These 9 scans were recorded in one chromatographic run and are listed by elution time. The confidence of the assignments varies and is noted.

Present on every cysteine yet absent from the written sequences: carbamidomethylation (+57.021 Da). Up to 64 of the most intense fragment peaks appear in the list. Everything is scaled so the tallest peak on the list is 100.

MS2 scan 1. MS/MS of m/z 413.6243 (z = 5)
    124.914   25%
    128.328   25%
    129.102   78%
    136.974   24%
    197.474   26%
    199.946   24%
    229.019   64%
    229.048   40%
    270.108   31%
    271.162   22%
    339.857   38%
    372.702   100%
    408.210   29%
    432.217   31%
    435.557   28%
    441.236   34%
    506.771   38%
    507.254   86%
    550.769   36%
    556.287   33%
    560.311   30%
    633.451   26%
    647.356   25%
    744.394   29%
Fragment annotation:
  270.108 int. PGD
  271.162 b5^2
  372.702 y7^2
  432.217 y4
  507.254 y10^2
  550.769 y11^2
  560.311 y5
  744.394 y7
Possible identities:
  KAANRTPPKSPGDPSKDRAA, probability 90%
Modifications: none; Calculated monoisotopic mass: 2063.0872 Da; Precursor error: -1.0 ppm; Explained intensity: 40%

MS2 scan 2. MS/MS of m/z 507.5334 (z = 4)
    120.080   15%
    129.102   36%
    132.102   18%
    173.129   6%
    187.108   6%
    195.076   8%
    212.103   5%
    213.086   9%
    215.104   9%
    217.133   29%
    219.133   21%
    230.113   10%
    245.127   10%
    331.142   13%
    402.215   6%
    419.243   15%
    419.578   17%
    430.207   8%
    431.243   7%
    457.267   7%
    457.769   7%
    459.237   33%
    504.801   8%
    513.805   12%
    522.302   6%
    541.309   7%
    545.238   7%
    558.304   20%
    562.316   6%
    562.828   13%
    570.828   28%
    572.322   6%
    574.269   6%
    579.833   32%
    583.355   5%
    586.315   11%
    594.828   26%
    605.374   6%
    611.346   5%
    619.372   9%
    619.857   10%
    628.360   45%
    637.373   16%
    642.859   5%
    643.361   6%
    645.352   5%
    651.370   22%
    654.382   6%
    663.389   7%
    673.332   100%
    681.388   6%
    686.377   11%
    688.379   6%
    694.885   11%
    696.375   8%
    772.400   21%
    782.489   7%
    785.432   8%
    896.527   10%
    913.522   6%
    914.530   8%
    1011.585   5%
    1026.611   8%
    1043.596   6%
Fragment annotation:
  120.080 immonium F
  212.103 y2-H2O
  213.086 y2-NH3
  230.113 y2
  331.142 int. CAV
  419.243 y13^3
  419.578 y13^3+i
  430.207 int. CAVV
  431.243 a4
  459.237 b4
  558.304 b5
  562.316 b17^3
  579.833 y12^2
  628.360 y13^2
  673.332 b6
  681.388 y7-NH3
  772.400 b7
  1011.585 y11
Possible identities:
  KCAVVDVPFGGAKAGVKINP, probability 90%
Modifications: only the fixed ones; Calculated monoisotopic mass: 2026.1034 Da; Precursor error: +0.6 ppm; Explained intensity: 43%

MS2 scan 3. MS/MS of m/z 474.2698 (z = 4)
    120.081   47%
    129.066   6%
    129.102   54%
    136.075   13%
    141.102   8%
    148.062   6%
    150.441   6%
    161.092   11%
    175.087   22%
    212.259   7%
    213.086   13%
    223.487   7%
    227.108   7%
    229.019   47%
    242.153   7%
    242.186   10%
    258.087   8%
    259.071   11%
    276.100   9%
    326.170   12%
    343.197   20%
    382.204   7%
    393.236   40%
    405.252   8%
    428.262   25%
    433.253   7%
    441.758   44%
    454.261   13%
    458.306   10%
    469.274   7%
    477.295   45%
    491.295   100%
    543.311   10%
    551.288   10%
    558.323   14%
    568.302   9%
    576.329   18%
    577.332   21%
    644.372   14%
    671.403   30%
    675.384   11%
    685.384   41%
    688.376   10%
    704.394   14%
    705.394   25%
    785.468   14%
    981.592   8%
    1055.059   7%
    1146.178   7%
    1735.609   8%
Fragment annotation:
  326.170 int. PDL
  343.197 y6^2
  393.236 b7^2
  433.253 b8-NH3^2
  441.758 b8^2
  491.295 b9^2
  685.384 y6
  785.468 b7
  981.592 b9
Possible identities:
  KSRLQTAPVPMPDLKNV, probability 90%
Modifications: none; Calculated monoisotopic mass: 1893.0506 Da; Precursor error: -0.3 ppm; Explained intensity: 31%

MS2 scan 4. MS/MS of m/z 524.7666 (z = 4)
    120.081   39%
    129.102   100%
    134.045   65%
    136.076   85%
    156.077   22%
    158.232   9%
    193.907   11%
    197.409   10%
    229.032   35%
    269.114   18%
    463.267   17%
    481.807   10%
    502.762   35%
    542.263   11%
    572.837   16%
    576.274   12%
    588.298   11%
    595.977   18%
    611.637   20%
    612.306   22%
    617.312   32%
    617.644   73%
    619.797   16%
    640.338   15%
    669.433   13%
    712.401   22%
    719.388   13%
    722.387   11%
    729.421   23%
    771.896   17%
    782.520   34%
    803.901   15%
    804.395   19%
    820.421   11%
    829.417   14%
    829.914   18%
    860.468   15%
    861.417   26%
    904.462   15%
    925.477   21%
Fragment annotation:
  120.081 immonium F
  134.045 y1
  502.762 b9^2
  576.274 b10^2
  617.312 b16^3
  619.797 b11^2
  712.401 y6-NH3
  729.421 y6
  925.477 b16^2
Possible identities:
  KDFASRGIEM(+15.99)SEVRLNLD, probability 90%
Modifications: oxidation on M10; Calculated monoisotopic mass: 2095.0368 Da; Precursor error: +0.2 ppm; Explained intensity: 27%

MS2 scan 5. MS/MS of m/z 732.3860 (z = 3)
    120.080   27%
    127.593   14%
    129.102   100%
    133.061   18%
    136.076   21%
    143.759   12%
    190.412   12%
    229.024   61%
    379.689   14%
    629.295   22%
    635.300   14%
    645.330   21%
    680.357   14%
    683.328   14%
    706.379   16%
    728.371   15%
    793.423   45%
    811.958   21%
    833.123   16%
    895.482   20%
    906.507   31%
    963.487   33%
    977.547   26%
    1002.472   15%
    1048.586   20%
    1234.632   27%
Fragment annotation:
  120.080 b2-H2O^2
  136.076 immonium Y
  645.330 b13^2
  793.423 y6
  906.507 y7
  977.547 y8
  1048.586 y9
Possible identities:
  KQSGFGKDLGEAALNEYLRV, probability 90%
Modifications: none; Calculated monoisotopic mass: 2194.1382 Da; Precursor error: -0.9 ppm; Explained intensity: 29%

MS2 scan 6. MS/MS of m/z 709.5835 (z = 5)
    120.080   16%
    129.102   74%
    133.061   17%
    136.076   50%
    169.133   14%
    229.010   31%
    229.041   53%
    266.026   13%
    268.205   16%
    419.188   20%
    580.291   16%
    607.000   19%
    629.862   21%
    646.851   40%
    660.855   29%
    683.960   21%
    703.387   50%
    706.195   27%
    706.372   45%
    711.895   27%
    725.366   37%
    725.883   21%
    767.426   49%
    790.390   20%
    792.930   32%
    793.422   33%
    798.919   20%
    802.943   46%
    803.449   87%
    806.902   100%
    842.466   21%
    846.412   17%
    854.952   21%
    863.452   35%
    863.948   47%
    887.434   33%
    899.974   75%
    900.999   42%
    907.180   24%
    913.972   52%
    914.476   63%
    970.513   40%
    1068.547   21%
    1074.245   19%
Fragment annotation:
  120.080 immonium F
  136.076 immonium Y
  419.188 y3
  607.000 b17^3
  646.851 b12^2
  660.855 y11^2
  683.960 y30^5
  703.387 b13^2
  725.366 y12^2
  767.426 b14^2
  802.943 b15^2
  803.449 b15^2+i
  806.902 y13^2
  854.952 y14-NH3^2
  863.452 y14^2
  863.948 y14^2+i
  900.999 b17-H2O^2
  913.972 y15^2
  914.476 y7-NH3
  970.513 y16^2
Possible identities:
  KPVTGNLRPEEALQALTIYEGKFGRLKDDRE, probability 90%
Modifications: none; Calculated monoisotopic mass: 3542.8845 Da; Precursor error: -1.0 ppm; Explained intensity: 56%

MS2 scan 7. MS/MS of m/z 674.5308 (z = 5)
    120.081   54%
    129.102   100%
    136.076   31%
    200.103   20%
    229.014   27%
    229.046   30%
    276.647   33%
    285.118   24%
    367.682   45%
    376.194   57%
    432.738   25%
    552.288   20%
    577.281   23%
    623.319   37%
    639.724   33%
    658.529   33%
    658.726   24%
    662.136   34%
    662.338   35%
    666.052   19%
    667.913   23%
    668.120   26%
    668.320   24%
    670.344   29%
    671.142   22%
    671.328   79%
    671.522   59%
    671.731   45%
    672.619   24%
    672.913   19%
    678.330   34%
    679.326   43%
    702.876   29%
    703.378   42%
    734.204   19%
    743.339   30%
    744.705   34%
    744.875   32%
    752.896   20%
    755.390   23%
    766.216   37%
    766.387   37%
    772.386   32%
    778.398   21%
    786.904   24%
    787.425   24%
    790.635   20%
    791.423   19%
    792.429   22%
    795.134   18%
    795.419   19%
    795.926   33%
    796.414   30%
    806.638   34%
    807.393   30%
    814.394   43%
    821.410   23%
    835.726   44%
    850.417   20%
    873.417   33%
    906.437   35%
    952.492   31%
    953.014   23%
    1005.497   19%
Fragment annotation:
  120.081 b2-H2O^2
  136.076 immonium Y
  276.647 b5^2
  285.118 y2
  367.682 b7-NH3^2
  376.194 b7^2
  432.738 b8^2
  552.288 b5
  623.319 b6
  835.726 y21^3
  873.417 y22^3
Possible identities:
  KQASHAQLGDAYDQEIRELRATLEM(+15.99)VNHE, probability 60%

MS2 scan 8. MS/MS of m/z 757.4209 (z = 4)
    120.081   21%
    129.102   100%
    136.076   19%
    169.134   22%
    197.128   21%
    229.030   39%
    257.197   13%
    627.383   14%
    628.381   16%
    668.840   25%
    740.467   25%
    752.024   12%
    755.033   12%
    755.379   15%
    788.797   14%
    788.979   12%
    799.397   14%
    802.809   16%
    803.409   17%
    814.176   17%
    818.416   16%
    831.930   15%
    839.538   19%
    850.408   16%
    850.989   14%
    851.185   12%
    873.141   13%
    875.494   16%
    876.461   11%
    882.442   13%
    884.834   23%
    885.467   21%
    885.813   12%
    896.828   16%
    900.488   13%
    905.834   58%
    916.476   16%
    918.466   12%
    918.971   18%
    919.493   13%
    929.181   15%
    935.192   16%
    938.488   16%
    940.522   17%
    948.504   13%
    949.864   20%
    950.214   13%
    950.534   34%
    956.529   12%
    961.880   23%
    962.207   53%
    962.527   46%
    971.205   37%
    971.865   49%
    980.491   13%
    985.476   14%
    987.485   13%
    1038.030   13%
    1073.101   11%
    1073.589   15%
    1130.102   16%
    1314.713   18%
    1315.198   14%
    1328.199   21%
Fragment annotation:
  120.081 immonium F
  129.102 b2^2
  197.128 y2-H2O
  257.197 b2
  627.383 b6
  740.467 b7
  839.538 b8
  905.834 b25^3
  971.205 b27^3
  1038.030 y19^2
Possible identities:
  KKGDVVIVLTGWRPGSGFTNTM(+15.99)RVVPVP, probability 90%
Modifications: oxidation on M22; Calculated monoisotopic mass: 3025.6535 Da; Precursor error: +0.3 ppm; Explained intensity: 25%

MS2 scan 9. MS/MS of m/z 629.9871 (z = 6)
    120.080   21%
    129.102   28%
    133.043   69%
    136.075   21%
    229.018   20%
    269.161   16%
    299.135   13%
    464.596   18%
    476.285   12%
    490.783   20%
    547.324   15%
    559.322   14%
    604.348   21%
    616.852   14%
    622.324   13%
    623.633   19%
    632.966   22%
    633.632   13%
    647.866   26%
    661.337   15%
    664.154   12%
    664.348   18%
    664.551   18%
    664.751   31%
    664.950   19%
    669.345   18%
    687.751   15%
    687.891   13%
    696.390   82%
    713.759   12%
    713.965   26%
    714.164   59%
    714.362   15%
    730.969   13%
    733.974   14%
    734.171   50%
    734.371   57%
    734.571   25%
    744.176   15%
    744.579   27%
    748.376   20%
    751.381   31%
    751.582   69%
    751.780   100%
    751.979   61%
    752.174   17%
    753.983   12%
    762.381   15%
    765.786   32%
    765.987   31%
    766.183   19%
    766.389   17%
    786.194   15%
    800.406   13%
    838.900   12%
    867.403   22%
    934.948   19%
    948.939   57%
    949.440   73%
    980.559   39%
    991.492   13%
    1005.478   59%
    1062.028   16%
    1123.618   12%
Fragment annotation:
  120.080 immonium F
  133.043 immonium C(cam)
  136.075 immonium Y
  269.161 y2
  299.135 int. PSN
  464.596 y14^3
  490.783 y10^2
  547.324 y11^2
  604.348 y12^2
  622.324 b5
  632.966 b15^3
  647.866 y13^2
  687.891 y14-NH3^2
  696.390 y14^2
  838.900 b13^2
  867.403 b14^2
  948.939 b15^2
  949.440 b15^2+i
  980.559 y10
  1005.478 b16^2
  1062.028 b17^2
Possible identities:
  KSKDYEFMWNPHLGYILTCPSNLGTGLRAGVHI, probability 90%
Modifications: only the fixed ones; Calculated monoisotopic mass: 3773.8810 Da; Precursor error: -0.6 ppm; Explained intensity: 38%

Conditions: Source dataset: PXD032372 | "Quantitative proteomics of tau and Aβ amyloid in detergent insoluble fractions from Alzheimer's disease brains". The sample derives from Homo sapiens. 1% sarkosyl extraction of frontal cortex, 100,000g pellet, trypsin or Lys-N digestion, stable isotope labelled standards, label-free LC-MS/MS on Orbitrap. Conditions of this sample: material: frontal cortex; clinical group: Alzheimer's disease. The digestion used Lys-N. The fragmentation method was HCD, and the measurements were made on Orbitrap Eclipse.